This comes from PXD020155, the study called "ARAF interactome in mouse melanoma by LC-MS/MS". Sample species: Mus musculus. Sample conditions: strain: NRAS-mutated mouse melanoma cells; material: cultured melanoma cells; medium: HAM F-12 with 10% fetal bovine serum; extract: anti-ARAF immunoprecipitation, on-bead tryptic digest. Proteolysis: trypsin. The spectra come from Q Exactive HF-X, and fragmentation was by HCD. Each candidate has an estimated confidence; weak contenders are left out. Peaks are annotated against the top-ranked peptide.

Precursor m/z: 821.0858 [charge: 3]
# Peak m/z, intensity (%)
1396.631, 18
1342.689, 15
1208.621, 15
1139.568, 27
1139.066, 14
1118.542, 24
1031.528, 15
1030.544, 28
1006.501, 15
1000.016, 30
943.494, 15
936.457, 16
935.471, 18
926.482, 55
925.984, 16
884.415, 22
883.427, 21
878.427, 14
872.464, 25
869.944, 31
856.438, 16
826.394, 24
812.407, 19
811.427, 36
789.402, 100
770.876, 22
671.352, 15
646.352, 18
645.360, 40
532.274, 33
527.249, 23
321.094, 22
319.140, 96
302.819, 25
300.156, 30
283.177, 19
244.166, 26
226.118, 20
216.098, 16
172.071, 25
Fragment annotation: y9 at 811.427, y15++ at 770.876, y17++ +VV at 869.944, y18++ +I at 926.482, y19++ +F at 1000.016, y21++ +DY at 1139.066, b3 +LAD at 300.156, KPG internal at 283.177, y21++ M+1 at 1139.568
What it could be:
1. LADYFIVVGYDHEKPGPGEGLGK (prob. 90%)
Molecular formula: C114H169N27O34; Theoretical neutral mass: 2460.2325 Da; Precursor error: +1.2 ppm; Bond coverage: 7 of 22; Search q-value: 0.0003; Source protein: MKIAA1766 protein (Sbf2, Q69ZA9); Organism: Mus musculus; Order not fixed by the main ion series: L1-A2, G9-K14, P15-K23